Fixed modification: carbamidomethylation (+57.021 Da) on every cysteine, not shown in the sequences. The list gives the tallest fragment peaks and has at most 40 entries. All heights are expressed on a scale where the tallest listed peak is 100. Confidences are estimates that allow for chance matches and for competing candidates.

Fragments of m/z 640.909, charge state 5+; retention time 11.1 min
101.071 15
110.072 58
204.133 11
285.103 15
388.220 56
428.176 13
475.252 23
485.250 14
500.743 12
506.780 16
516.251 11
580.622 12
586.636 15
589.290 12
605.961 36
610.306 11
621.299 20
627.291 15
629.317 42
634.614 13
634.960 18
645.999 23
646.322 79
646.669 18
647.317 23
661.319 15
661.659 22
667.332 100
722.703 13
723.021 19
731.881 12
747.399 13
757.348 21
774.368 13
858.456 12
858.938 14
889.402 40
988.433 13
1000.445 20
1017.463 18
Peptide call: HM[+15.9949]IVIHHKGGQAHHGTQNPSQDQGNSPSGK
How sure: 0.85
Other candidates: H[+15.9949]MIVIHHKGGQAHHGTQNPSQDQGNSPSGK (0.10)
Calculated mass: 3199.5078 Da; Bonds covered: 15 of 29; From protein: Semenogelin-2 (SEMG2, Q02383); Residues: 124-153; Protein's organism: Homo sapiens; Specificity: one end was not made by the enzyme
Fragment matches, assuming the first: 101.071 (imm Q), 110.072 (imm H), 204.133 (y2), 285.103 (b2), 388.220 (y4), 428.176 (PSQD internal), 475.252 (y5), 506.780 (b8^2), 586.636 (b16^3), 589.290 (y6), 629.317 (b17^3), 646.322 (y7), 667.332 (b18^3), 731.881 (b13^2), 747.399 (b6), 757.348 (y8-17), 774.368 (y8), 889.402 (y9), 1000.445 (y10-17), 1017.463 (y10)

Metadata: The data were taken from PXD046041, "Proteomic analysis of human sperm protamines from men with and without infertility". The sample was sourced from Homo sapiens. Sample conditions: material: sperm; extract: acid-extracted protamines, gel bands of protamine 1 and 2. Digestion: chymotrypsin. The instrument in this experiment was Orbitrap Fusion Lumos.